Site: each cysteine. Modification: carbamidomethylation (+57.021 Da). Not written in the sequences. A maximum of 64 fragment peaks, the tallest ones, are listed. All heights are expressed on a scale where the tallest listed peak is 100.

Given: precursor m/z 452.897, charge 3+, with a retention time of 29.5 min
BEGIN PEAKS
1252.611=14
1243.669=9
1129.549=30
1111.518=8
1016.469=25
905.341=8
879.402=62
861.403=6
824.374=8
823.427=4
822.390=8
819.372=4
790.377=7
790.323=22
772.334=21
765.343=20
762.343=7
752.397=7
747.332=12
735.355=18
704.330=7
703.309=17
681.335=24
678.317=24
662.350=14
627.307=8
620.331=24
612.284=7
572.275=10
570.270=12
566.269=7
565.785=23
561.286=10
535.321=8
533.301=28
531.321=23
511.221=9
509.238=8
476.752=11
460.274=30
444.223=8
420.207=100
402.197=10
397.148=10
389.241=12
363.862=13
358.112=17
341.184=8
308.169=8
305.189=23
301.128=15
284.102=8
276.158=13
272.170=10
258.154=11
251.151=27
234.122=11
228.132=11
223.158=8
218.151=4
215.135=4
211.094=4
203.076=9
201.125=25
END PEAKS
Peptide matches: {"NIIHGSDSLDSAK": "99%"}
Chemical formula: C56H93N17O22
Calculated monoisotopic mass: 1355.6681 Da
Explained intensity: 47%
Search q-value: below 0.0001
Neutral mass: 1355.669 Da
Order not shown by the fragments: N1-I2, D10-S11, A12-K13
Identified fragments: 201.125 -> y2-NH3 | 218.151 -> y2 | 223.158 -> int. IH-CO | 228.132 -> b2 | 251.151 -> int. IH | 397.148 -> int. HGSD | 402.197 -> y4-H2O | 420.207 -> y4 | 460.274 -> b4-H2O | 533.301 -> y5 | 570.270 -> b11^2+ | 620.331 -> y6 | 735.355 -> y7 | 822.390 -> y8 | 824.374 -> b8 | 861.403 -> y9-H2O | 879.402 -> y9 | 1016.469 -> y10 | 1111.518 -> y11-H2O | 1129.549 -> y11

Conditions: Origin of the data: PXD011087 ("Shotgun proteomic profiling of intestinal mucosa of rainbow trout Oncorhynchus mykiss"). The biological source of the sample is Oncorhynchus mykiss. Experimental condition: material: posterior intestinal mucosa; treatment: Yersinia ruckeri biotype 1 (CSF007-82) bath exposure; time: 3 days post exposure; extract: FASP tryptic digest. Digested with trypsin. Tandem mass spectra were obtained on TripleTOF 5600.